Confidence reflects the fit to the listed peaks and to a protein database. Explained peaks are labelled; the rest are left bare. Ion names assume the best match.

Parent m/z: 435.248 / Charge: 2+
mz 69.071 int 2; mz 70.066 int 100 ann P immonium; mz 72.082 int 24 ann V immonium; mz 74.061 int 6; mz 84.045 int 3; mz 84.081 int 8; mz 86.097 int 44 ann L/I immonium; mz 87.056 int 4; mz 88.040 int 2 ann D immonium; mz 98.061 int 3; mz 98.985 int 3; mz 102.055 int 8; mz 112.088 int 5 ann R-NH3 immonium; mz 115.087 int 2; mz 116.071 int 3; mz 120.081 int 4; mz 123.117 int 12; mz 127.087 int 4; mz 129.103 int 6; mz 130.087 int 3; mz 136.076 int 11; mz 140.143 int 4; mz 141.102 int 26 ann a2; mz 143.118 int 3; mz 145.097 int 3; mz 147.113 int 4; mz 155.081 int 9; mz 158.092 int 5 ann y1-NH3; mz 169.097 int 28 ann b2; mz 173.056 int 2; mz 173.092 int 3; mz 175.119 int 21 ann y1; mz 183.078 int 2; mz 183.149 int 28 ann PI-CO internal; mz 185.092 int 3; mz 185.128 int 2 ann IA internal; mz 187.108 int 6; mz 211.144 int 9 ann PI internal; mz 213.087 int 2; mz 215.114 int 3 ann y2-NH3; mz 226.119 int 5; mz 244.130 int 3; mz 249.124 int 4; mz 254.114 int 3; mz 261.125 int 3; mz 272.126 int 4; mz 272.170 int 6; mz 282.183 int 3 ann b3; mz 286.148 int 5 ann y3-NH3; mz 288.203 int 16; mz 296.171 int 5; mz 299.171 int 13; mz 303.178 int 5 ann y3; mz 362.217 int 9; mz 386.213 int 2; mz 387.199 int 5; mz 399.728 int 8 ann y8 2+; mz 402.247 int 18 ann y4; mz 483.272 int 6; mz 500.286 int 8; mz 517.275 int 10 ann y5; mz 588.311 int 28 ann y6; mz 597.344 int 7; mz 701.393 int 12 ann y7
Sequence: APIADVAGR - almost certain, 99%
Modified residues: none | Chemical formula: C37H64N12O12 | Explained intensity: 64% | Bond coverage: 7 of 8 | Precursor neutral mass: 868.481 Da

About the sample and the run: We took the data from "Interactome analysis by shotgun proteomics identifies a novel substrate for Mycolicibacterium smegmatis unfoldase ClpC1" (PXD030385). Sample source (organism): Mycolicibacterium smegmatis MC2 155. Sample conditions: strain: MC2155; treatment: anti-FLAG co-immunoprecipitation. Protease used: trypsin. The experiment used Q Exactive as its mass spectrometer.